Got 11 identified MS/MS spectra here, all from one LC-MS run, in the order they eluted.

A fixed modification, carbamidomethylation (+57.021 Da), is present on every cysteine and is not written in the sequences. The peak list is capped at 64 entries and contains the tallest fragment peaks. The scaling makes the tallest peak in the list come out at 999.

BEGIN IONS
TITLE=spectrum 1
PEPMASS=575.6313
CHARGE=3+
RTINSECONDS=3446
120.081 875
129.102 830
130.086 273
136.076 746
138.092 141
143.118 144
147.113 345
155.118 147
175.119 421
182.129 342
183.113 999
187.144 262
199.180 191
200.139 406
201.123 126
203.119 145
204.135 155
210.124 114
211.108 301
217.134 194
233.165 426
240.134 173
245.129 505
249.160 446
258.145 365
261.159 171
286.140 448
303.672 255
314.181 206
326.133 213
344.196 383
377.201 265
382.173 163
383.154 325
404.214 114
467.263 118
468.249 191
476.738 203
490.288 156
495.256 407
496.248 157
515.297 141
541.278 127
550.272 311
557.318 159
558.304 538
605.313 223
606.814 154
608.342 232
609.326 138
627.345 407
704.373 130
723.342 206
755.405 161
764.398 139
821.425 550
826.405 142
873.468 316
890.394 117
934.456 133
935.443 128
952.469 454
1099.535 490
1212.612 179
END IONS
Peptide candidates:
- QVDGIIFMGHHLTEK, probability 99%
Peak annotations: 120.08 imm. F; 129.10 y1-H2O; 130.09 y1-NH3; 147.11 y1; 200.14 a2; 210.12 b2-H2O; 211.11 b2-NH3; 233.17 int. IF-CO; 258.15 y2-H2O; 261.16 int. IF; 286.14 int. DGI; 314.18 y5++; 326.13 b3-NH3; 377.20 y3; 382.17 b4-H2O; 383.15 b4-NH3; 476.74 y8++; 490.29 y4; 495.26 b5-H2O; 550.27 y9++; 606.81 y10++; 608.34 b6-H2O; 609.33 b6-NH3; 627.35 y5; 755.41 b7-H2O; 764.40 y6; 821.43 y7; 934.46 y8-H2O; 935.44 y8-NH3; 952.47 y8; 1099.54 y9; 1212.61 y10

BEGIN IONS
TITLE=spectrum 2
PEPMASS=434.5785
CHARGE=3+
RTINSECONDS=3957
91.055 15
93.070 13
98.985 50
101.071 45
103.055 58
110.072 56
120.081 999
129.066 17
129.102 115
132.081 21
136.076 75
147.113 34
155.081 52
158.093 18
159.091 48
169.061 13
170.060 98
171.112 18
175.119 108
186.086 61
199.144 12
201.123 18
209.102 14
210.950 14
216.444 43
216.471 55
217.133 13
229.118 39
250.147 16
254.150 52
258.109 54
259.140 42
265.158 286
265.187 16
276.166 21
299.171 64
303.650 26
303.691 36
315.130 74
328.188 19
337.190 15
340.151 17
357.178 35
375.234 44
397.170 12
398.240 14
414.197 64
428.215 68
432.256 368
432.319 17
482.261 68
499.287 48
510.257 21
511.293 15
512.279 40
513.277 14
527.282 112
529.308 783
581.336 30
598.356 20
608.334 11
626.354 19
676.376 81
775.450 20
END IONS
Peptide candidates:
- LGQEVVFPGVTR, probability 99%
Peak annotations: 101.07 imm. Q; 120.08 imm. F; 155.08 int. PG; 158.09 y1-NH3; 171.11 b2; 175.12 y1; 186.09 int. GQ; 199.14 int. VV; 201.12 int. VT; 229.12 int. EV; 254.15 int. PGV; 258.11 int. QE; 259.14 y2-NH3; 265.16 y5++; 276.17 y2; 299.17 b3; 315.13 int. GQE; 328.19 int. EVV; 357.18 int. QEV; 375.23 y3; 414.20 int. GQEV; 428.22 b4; 432.26 y4; 499.29 a5; 510.26 b5-NH3; 511.29 y5-H2O; 512.28 y5-NH3; 527.28 b5; 529.31 y5; 598.36 a6; 608.33 b6-H2O; 626.35 b6; 676.38 y6; 775.45 y7

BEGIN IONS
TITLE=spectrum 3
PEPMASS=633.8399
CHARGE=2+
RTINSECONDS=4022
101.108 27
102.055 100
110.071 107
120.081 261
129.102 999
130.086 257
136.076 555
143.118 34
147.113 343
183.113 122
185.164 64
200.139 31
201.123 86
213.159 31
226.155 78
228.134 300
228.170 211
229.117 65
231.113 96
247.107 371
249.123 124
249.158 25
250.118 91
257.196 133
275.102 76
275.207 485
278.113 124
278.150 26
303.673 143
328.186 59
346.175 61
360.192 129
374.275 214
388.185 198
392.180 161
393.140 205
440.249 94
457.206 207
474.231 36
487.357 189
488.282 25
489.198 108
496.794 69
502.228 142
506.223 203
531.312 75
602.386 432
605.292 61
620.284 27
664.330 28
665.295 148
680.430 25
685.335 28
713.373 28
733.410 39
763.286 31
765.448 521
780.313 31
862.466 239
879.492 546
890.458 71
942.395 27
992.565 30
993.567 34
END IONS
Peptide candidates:
- [Gln->pyro-Glu]-QYLNYDIVKK, probability 99%
Peak annotations: 101.11 imm. K; 129.10 y1-H2O; 130.09 y1-NH3; 136.08 imm. Y; 147.11 y1; 185.16 int. IV-CO; 200.14 int. LN-CO; 201.12 int. DI-CO; 213.16 int. IV; 228.13 int. LN; 228.17 int. VK; 229.12 int. DI; 247.11 a2; 250.12 int. NY-CO; 257.20 y2-H2O; 275.10 b2; 275.21 y2; 278.11 int. NY; 328.19 int. DIV; 360.19 a3; 374.28 y3; 388.19 b3; 392.18 int. YDI; 393.14 int. NYD; 440.25 y7++; 474.23 a4; 487.36 y4; 488.28 y8-NH3++; 496.79 y8++; 502.23 b4; 506.22 int. LNYD; 602.39 y5; 665.30 b5; 763.29 b6-NH3; 765.45 y6; 780.31 b6; 862.47 y7-NH3; 879.49 y7; 992.57 y8; 993.57 y8 13C

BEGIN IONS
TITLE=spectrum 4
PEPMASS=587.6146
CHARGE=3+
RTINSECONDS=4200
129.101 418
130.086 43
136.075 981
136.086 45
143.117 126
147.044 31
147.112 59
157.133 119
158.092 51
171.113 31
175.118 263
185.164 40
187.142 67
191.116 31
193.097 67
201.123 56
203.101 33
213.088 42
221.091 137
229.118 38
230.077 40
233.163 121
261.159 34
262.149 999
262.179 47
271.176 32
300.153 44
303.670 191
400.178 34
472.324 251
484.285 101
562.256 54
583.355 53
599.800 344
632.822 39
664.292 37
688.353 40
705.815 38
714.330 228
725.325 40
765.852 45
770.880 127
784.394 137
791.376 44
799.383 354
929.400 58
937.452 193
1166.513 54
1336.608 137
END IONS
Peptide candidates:
- YGINDIRGFYQGDSR, probability 99%
Peak annotations: 136.08 imm. Y; 143.12 int. GI-CO; 158.09 y1-NH3; 171.11 int. GI; 175.12 y1; 193.10 a2; 201.12 int. DI-CO; 221.09 b2; 229.12 int. DI; 230.08 int. ND; 262.15 y2; 400.18 int. GIND; 562.26 y5; 599.80 y10++; 705.82 y12-NH3++; 714.33 y12++; 725.33 y6; 770.88 y13++; 799.38 y14++; 929.40 y8

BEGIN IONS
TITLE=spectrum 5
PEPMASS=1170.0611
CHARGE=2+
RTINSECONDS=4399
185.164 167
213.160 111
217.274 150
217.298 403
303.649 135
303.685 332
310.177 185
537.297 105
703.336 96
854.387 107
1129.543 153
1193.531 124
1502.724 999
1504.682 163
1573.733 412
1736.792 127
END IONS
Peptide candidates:
- IVSDSTYAPFEFKDSDQVYK, probability 90%
Peak annotations: 185.16 a2; 213.16 b2; 310.18 y2; 537.30 y4; 703.34 y11++; 854.39 y7; 1129.54 y9; 1502.72 y12; 1573.73 y13; 1736.79 y14

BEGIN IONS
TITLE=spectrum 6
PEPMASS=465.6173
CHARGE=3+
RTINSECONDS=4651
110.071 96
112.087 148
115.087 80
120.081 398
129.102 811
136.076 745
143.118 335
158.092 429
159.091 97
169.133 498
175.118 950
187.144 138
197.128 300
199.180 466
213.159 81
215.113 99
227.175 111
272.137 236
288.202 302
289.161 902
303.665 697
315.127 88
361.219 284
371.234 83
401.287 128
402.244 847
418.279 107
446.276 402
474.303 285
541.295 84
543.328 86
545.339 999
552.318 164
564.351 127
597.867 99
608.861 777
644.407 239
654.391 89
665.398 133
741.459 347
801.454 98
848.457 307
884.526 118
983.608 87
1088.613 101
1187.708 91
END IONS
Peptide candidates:
- LIQEGIPVALVSR, probability 99%
Peak annotations: 112.09 imm. R-NH3; 158.09 y1-NH3; 175.12 y1; 199.18 a2; 227.18 b2; 315.13 int. QEG; 361.22 y3; 371.23 y7++; 474.30 y4; 541.30 b5; 545.34 y5; 644.41 y6; 741.46 y7

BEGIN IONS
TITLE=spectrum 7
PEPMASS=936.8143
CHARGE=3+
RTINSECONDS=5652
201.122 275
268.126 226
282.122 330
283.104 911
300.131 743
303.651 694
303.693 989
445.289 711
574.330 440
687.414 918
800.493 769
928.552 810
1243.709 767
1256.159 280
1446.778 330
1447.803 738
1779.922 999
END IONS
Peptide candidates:
- QGNPSTAFNLGSSTGFSNLQILEAARK, probability 90%
Peak annotations: 282.12 b3-H2O; 283.10 b3-NH3; 300.13 b3; 445.29 y4; 574.33 y5; 687.41 y6; 800.49 y7; 928.55 y8; 1446.78 y13

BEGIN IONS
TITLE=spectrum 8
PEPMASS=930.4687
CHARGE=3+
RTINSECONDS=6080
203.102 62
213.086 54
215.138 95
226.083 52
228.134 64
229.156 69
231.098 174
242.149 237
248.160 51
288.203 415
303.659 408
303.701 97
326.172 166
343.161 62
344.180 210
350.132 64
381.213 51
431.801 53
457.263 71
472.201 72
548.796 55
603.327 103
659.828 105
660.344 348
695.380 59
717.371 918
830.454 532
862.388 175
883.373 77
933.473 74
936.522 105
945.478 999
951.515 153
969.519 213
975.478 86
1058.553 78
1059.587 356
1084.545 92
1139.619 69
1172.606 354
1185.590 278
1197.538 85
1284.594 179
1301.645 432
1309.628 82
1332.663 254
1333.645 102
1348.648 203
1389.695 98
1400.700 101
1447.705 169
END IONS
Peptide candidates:
- ETILKPDATYADAVENIDIGGPSMLR, probability 99%
Peak annotations: 203.10 a2; 213.09 b2-H2O; 215.14 int. TI; 228.13 int. NI; 231.10 b2; 288.20 y2; 326.17 b3-H2O; 343.16 int. VEN; 344.18 b3; 350.13 int. YAD; 457.26 b4; 472.20 int. ENID; 603.33 y5; 659.83 b12++; 660.34 y6; 717.37 y7; 830.45 y8; 945.48 y9; 951.52 b9-H2O; 969.52 b9; 1058.55 y10; 1172.61 y11; 1301.65 y12; 1389.70 b13; 1400.70 y13

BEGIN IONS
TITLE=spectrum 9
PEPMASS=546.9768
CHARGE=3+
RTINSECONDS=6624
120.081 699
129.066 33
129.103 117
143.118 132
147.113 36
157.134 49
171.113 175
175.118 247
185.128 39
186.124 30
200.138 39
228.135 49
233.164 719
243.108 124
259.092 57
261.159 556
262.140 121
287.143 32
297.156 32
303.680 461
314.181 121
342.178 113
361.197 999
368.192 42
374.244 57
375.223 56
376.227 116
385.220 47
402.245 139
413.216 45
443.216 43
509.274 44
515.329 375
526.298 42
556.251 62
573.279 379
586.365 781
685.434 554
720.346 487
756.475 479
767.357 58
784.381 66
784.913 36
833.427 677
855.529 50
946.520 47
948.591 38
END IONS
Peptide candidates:
- AGNVALEEVAVALNIR, probability 99%
Peak annotations: 129.07 b2; 175.12 y1; 243.11 b3; 314.18 a4; 342.18 b4; 385.22 y3-NH3; 402.25 y3; 413.22 b5; 443.22 int. ALEE; 509.27 b6-NH3; 515.33 y4; 526.30 b6; 586.37 y5; 685.43 y6; 756.48 y7; 767.36 b8-NH3; 784.38 b8
Looks chimeric with: FLIFPDWR/2 at m/z 547.29, with 261.16 b2; 361.20 y2; 374.24 b3; 573.28 y4; 720.35 y5; 833.43 y6

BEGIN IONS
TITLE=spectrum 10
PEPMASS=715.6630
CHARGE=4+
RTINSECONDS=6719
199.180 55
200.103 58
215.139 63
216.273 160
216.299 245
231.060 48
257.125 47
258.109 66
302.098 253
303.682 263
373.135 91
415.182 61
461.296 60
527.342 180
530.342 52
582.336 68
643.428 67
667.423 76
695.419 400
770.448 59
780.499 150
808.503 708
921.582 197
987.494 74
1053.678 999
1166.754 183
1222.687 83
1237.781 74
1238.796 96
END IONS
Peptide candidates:
- TNRPLLIIADDVDGEALPTLVLNKIR, probability 90%
Peak annotations: 215.14 int. TL; 231.06 int. DD; 258.11 int. GEA; 302.10 int. ADD; 373.14 int. DGEA; 415.18 int. IADD; 461.30 b8++; 527.34 y9++; 530.34 y4; 582.34 b5; 643.43 y5; 667.42 a6; 695.42 b6; 808.50 b7; 921.58 b8; 1053.68 y9; 1166.75 y10; 1222.69 b11; 1237.78 y11

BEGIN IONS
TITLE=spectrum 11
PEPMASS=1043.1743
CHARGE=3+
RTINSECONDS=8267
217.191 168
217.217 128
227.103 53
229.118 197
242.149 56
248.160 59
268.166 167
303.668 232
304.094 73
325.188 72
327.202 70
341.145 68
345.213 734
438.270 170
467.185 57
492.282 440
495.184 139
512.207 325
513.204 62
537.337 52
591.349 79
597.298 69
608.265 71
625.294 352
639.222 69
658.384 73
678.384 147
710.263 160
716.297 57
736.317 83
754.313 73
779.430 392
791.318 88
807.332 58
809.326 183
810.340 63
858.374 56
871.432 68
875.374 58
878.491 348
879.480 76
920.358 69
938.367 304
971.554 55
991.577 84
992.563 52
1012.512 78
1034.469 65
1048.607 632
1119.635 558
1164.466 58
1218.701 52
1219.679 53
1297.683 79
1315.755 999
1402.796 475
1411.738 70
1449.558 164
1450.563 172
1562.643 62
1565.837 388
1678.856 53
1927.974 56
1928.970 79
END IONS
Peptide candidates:
- MMGDGFAVEPENGNIYSPVAGLVTSVFPTK, probability 99%
Peak annotations: 227.10 int. EP; 229.12 int. VE; 242.15 int. AGL; 248.16 y2; 268.17 int. PVA; 304.09 int. MGD; 325.19 int. PVAG; 327.20 y3-H2O; 341.15 int. PEN; 345.21 y3; 438.27 int. PVAGL; 492.28 y4; 512.21 int. PENGN; 537.34 int. PVAGLV; 591.35 y5; 625.29 int. PENGNI; 639.22 b6; 658.38 y13++; 678.38 y6; 710.26 b7; 779.43 y7; 791.32 b8-H2O; 809.33 b8; 878.49 y8; 920.36 b9-H2O; 938.37 b9; 991.58 y9; 1048.61 y10; 1119.64 y11; 1164.47 b11; 1218.70 y12; 1315.76 y13; 1402.80 y14; 1449.56 b14; 1450.56 b14 13C; 1562.64 b15; 1565.84 y15

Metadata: The sample was sourced from Streptococcus mutans serotype C. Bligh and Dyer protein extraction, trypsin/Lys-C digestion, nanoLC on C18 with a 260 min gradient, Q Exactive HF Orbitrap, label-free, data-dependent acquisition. Recorded for this sample: material: cytoplasmic membrane; medium: Terleckyj defined medium; genotype: wild type. Proteolysis was carried out with trypsin. Measurements were performed with Q Exactive HF as the instrument.